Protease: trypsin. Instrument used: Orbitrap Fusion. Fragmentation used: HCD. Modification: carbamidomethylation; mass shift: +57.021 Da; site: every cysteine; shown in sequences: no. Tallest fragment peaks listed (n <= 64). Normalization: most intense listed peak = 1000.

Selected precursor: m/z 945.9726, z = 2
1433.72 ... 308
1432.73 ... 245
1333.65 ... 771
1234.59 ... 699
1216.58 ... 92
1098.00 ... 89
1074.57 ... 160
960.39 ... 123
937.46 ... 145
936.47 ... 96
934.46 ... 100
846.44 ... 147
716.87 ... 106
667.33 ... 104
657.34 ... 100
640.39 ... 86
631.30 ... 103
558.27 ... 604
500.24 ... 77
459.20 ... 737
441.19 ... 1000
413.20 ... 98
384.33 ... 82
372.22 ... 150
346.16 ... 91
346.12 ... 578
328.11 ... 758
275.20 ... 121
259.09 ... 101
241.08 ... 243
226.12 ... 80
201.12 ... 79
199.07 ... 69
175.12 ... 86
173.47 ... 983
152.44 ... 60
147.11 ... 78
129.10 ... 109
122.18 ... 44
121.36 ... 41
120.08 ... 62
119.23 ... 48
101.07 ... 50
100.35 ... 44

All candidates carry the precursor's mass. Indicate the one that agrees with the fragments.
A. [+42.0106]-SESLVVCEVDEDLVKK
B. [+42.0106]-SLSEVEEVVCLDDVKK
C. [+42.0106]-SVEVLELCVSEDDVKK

A, [+42.0106]-SESLVVCEVDEDLVKK.

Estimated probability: 0.99
What each peak is: y(1) = 147.11; y(2) = 275.20; y(7) = 846.44; y(10) = 1234.59; y(11) = 1333.65; y(11)++ = 667.33; y(12) = 1432.73; y(12)++ = 716.87; b(2) = 259.09; b(3) = 346.12; b(4) = 459.20; b(5) = 558.27; b(6) = 657.34; y(1)-H2O = 129.10; y(10)-H2O = 1216.58; b(2)-H2O = 241.08; b(3)-H2O = 328.11; b(4)-H2O = 441.19; internal SL = 201.12; y(12) isotope = 1433.72